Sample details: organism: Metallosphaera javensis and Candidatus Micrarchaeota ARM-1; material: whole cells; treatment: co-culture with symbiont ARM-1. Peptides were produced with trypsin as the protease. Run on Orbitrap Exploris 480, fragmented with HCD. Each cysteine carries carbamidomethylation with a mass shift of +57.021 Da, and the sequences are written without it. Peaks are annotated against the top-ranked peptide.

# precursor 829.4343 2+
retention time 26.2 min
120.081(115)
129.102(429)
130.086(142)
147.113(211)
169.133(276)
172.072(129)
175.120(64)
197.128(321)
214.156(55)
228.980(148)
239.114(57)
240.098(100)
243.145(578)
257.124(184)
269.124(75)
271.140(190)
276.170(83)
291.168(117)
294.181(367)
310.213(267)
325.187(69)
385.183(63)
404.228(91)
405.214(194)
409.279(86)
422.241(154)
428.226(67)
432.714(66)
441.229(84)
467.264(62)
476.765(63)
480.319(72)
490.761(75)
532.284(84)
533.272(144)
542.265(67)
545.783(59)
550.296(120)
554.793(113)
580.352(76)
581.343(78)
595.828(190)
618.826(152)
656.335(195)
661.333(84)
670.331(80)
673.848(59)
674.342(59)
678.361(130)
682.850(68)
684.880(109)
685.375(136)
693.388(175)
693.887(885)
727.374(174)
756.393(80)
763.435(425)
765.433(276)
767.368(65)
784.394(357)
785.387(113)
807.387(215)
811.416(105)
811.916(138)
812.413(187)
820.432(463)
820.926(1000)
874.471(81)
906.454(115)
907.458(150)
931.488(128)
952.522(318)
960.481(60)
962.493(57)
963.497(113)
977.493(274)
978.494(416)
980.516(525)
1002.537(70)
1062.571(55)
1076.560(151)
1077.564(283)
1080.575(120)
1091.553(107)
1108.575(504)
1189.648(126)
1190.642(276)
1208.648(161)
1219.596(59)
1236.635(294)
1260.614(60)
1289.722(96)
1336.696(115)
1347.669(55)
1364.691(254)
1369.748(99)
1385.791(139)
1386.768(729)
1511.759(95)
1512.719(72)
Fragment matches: p-NH3 2+ (820.93), b9 (980.52), b10 (1108.58), p-H2O 2+ (820.43), y1-H2O (129.10), y2 (294.18), b7 (784.39), internal PV (197.13), a9 (952.52), b11 (1236.64), internal PV-CO (169.13), b12 (1364.69), y1 (147.11), b5 (656.34), y3-NH3 (405.21), internal QQ (257.12), b6 (727.37), y3 (422.24), b11 2+ (618.83), y4-NH3 (533.27), y1-NH3 (130.09), y5 (678.36), y8 (931.49), y4 (550.30), a10 (1080.58), imm. F (120.08), a12 (1336.70), b10 2+ (554.79), b9-NH3 (963.50), b10-NH3 (1091.55), b13 (1511.76), y3-H2O (404.23), y5-NH3 (661.33), y4-H2O (532.28), b8 2+ (441.23), y2-H2O (276.17), y7 (874.47), b13 2+ (756.39), b9 2+ (490.76), y9 (1002.54), internal PVQ (325.19), b12 2+ (682.85), b8-NH3 2+ (432.71), b7-NH3 (767.37), internal QQQ (385.18), y11 (1260.61), b10-H2O 2+ (545.78), b11-NH3 (1219.60), b12-NH3 2+ (674.34), b12-H2O 2+ (673.85), b9-H2O (962.49), a2 (214.16), b12-NH3 (1347.67)
Call: QLREEAGPVQQQFK, almost certain, 99%
PTMs: none
Chemical formula: C72H116N22O23
Theoretical neutral mass: 1656.8584 Da
Error: -2.6 ppm
Share of listed intensity explained: 52%
Cleavages seen: 10 of 13
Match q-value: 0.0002
Measured neutral mass: 1656.854 Da
Order not shown by the fragments: Q1-R3
Probably co-isolated: GGGVPVLVAVHQNHSGK, charge 2, m/z 828.45; its peaks: b3 (172.07), b4 (271.14), y3 (291.17), y4 (428.23), b6 (467.26), y5 (542.27), y6 (670.33), y7 (807.39), y8 (906.45), y9 (977.49), y10 (1076.56), y11 (1189.65)